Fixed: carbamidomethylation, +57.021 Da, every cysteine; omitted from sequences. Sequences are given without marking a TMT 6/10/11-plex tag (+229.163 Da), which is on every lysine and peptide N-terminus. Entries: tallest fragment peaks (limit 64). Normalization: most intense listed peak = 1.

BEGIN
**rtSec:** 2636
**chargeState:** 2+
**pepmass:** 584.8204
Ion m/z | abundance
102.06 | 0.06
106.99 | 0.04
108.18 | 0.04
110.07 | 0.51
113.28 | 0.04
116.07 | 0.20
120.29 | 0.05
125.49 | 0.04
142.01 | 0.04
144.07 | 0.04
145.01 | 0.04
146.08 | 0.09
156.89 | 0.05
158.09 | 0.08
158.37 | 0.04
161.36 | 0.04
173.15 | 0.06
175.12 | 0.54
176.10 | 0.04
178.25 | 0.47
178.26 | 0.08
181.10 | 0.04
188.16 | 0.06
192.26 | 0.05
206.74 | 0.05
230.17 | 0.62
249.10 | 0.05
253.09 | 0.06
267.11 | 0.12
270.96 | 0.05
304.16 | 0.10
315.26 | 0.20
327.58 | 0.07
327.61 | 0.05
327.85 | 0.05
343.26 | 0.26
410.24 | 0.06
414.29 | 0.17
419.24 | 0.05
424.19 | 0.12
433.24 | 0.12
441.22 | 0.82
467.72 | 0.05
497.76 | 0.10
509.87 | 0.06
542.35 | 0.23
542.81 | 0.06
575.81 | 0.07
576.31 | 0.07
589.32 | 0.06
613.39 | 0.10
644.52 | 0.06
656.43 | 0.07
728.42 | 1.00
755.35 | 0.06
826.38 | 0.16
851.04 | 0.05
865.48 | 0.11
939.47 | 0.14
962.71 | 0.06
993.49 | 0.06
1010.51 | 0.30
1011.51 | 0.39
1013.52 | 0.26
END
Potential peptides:
  LAQADHER - 99%
Molecular formula: C46[13C]4H82N15[15N]O16 | Calculated monoisotopic mass: 1167.6199 Da | Intensity explained: 62% | Bonds covered: 7 of 7 | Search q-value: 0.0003 | Source protein: Carbamoyl phosphate synthase large chain (carB, B8G1G9) | Protein positions: 424-431 | Order not fixed by the main ion series: none
Assignments: b5 at 728.42, y3 at 441.22, tag ion at 230.17, y1 at 175.12, imm. H at 110.07, b1 at 343.26, b3 at 542.35, a1 at 315.26, b2 at 414.29, y7 at 826.38, internal-HE at 267.11, b6++ at 433.24, y3-NH3 at 424.19, b6 at 865.48, y2 at 304.16, b4 at 613.39, b7++ at 497.76, y1-NH3 at 158.09, prec-NH3++ at 576.31, prec-H2O++ at 575.81, imm. E at 102.06, y6 at 755.35, internal-DH at 253.09, internal-HE-H2O at 249.10

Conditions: The sample originates from Desulfitobacterium hafniense DCB-2. Recorded for this sample: strain: DCB-2; material: cells; extract: OFF-Gel peptide fraction; fraction: 05. Proteolysis was carried out with trypsin. The mass spectrometer used was Orbitrap Fusion Lumos, with HCD as the fragmentation method.